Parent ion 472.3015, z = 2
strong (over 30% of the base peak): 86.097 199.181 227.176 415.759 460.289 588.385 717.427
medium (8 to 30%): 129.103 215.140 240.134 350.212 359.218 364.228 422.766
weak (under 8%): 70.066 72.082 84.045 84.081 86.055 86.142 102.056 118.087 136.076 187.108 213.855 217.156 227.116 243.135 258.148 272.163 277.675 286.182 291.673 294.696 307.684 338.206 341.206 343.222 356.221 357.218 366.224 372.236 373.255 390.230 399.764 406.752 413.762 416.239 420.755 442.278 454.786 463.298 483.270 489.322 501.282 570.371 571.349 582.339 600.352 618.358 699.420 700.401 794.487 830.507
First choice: LLEKSRVV
Confidence: favoured, 80%
Other contenders: LIEKSRVV (outside chance, 20%)
Leucine and isoleucine cannot be told apart here.
Measured neutral mass: 942.588 Da
Fragment assignments for the leading candidate: 86.097 [immonium L/I] | 199.181 [a_2] | 717.427 [y_6] | 588.385 [y_5] | 415.759 [y_7^2] | 460.289 [y_4] | 227.176 [b_2] | 350.212 [y_6-H2O^2] | 359.218 [y_6^2] | 364.228 [b_6^2] | 240.134 [int. EK-H2O] | 215.140 [int. LE-CO] | 243.135 [int. LE] | 830.507 [y_7] | 699.420 [y_6-H2O] | 294.696 [y_5^2] | 72.082 [immonium V] | 413.762 [b_7^2] | 501.282 [int. EKSR] | 118.087 [y_1] | 356.221 [b_3] | 84.081 [immonium K-NH3] | 286.182 [y_5-NH3^2] | 373.255 [y_3] | 463.298 [prec-H2O^2] | 700.401 [y_6-NH3] | 571.349 [b_5] | 406.752 [y_7-H2O^2] | 372.236 [int. KSR] | 258.148 [int. EK] | 102.056 [immonium E] | 84.045 [immonium E-H2O] | 570.371 [y_5-H2O] | 442.278 [y_4-H2O] | 217.156 [y_2] | 338.206 [b_3-H2O]

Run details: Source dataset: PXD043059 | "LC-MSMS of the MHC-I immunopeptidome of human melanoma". Sample source (organism): Homo sapiens. Sample details: extract: MHC class I immunoprecipitated peptides. Prep note: protease digestion skipped. The spectra were recorded on orbitrap.